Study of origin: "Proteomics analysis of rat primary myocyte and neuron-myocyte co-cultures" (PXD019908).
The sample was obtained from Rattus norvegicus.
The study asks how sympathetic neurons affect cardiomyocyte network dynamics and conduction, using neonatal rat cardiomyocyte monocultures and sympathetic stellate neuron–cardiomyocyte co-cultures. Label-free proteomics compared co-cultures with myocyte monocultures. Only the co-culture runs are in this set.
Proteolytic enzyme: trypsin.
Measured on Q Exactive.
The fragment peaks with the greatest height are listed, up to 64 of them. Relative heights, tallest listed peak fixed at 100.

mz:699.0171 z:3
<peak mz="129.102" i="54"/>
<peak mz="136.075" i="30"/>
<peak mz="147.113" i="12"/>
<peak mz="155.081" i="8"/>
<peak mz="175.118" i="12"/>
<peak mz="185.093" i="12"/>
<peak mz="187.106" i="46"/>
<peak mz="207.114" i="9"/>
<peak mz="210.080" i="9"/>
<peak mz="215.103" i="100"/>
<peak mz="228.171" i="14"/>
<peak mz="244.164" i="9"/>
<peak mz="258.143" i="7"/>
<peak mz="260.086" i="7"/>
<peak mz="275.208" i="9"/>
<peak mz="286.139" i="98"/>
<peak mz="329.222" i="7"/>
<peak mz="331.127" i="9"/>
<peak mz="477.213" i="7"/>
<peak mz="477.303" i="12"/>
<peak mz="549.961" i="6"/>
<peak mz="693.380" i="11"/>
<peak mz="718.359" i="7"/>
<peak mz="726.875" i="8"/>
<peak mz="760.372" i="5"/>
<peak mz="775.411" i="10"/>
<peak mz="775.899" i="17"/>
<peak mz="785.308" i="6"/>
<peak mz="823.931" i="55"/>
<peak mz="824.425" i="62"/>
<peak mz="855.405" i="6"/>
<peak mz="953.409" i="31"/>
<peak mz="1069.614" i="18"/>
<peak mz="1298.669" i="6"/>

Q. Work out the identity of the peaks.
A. y1 +K (147.11); y2 +K (275.21); y4 +TT (477.30); y6 +TD (693.38); y12 (1298.67); y14(2+) +GP (726.88); y16(2+) +PP (823.93); b2 +DV (215.10); b3 +A (286.14); y1-18 (129.10); y14-17(2+) (718.36); a2 (187.11); a3 (258.14); internal PG (155.08); internal PS (185.09); Y immonium (136.08); y16(2+)+i (824.43)

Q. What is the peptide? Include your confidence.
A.
1. DVAYPPGPPSNAHVTDTTKK (very strong, 99%)